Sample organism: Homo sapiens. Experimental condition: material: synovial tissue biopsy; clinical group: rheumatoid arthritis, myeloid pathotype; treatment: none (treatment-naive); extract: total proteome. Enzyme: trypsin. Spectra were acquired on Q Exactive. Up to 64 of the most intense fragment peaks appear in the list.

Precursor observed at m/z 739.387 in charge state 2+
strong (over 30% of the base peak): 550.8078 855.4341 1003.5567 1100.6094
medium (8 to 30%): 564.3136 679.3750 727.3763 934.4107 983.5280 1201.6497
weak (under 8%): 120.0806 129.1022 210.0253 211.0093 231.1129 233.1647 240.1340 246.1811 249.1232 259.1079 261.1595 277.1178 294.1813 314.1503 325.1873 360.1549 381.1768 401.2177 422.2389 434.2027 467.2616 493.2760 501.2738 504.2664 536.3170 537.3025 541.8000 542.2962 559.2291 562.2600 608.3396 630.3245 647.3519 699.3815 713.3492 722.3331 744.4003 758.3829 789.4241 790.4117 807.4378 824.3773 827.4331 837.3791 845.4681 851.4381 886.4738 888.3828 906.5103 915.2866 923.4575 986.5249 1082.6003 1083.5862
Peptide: EFTPPVQAAYQKV
Estimated probability: 99%
Calculated mass: 1476.7613 Da | Protein match: Hemoglobin subunit beta (HBB, P68871) | Location: 122-134 | Organism: Homo sapiens | Neutral mass: 1476.759 Da | Residues whose order the peaks leave open: E1-F2, Y10-Q11, K12-V13
Fragment matches:
F immonium: 120.0806
y(2): 246.1811
a(2): 249.1232
b(2)-H2O: 259.1079
b(2): 277.1178
int. PPV: 294.1813
int. PVQ: 325.1873
b(3)-H2O: 360.1549
int. PPVQ: 422.2389
int. QAAY: 434.2027
int. PVQAA: 467.2616
int. PPVQA: 493.2760
y(4): 537.3025
y(10)-NH3²⁺: 542.2962
y(10)²⁺: 550.8078
int. PPVQAA: 564.3136
y(5): 608.3396
int. PVQAAY: 630.3245
y(6): 679.3750
y(7)-NH3: 790.4117
y(7): 807.4378
y(8): 906.5103
b(9)-H2O: 923.4575
y(9)-NH3: 986.5249
y(9): 1003.5567
y(10)-NH3: 1083.5862
y(10): 1100.6094
y(11): 1201.6497